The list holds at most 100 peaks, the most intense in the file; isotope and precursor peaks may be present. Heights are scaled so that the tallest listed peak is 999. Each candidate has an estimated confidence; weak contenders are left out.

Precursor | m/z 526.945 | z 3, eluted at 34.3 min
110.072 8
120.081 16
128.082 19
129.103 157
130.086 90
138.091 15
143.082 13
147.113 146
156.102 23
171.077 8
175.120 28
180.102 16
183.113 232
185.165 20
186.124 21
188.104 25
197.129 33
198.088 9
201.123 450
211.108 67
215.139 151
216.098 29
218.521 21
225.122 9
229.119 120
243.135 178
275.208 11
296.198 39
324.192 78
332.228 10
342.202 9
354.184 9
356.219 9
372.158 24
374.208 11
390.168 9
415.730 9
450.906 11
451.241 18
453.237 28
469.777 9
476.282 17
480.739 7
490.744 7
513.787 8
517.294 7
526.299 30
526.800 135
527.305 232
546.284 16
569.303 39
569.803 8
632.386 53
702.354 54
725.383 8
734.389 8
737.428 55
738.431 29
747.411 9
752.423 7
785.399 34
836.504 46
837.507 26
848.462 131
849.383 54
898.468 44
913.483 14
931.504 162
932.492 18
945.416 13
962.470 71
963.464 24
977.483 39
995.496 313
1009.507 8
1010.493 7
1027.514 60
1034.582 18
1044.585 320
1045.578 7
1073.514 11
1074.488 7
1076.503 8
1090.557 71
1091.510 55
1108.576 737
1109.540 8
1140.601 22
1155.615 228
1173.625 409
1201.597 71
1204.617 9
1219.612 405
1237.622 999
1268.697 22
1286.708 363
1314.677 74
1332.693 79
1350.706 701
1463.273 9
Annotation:
mz,ion
147.113,y1
275.208,y2
332.228,y3
476.282,y5
632.386,y6
747.411,y7
374.208,y7++
848.462,y8
995.496,y9
1108.576,y10
1237.622,y11
1350.706,y12
450.906,y12+++
725.383,y13++
229.119,b2
342.202,b3
129.103,y1-H2O
130.086,y1-NH3
415.730,y8-H2O++
977.483,y9-H2O
1044.585,y10-CH4SO
1090.557,y10-H2O
546.284,y10-NH3++
1173.625,y11-CH4SO
1219.612,y11-H2O
1286.708,y12-CH4SO
1332.693,y12-H2O
211.108,b2-H2O
324.192,b3-H2O
453.237,b4-H2O
201.123,a2
186.124,int. GK
215.139,int. IE-CO
225.122,int. IE-H2O
243.135,int. IE
356.219,int. IEI
372.158,int. EIM[+15.9949]-H2O
390.168,int. EIM[+15.9949]
451.241,y12+++ 13C
Candidate: EVIEIM[+15.9949]TDRGSGKK (99%)
Modifications: oxidation on M6; Calculated mass: 1577.8083 Da; Matched intensity: 73%; Bonds covered: 12 of 13; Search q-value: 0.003; Residues whose order the peaks leave open: G10-S11

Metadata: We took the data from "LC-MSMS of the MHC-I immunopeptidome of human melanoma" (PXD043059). The sample was obtained from Homo sapiens. The peptides were measured without protease digestion. The spectra were recorded on orbitrap.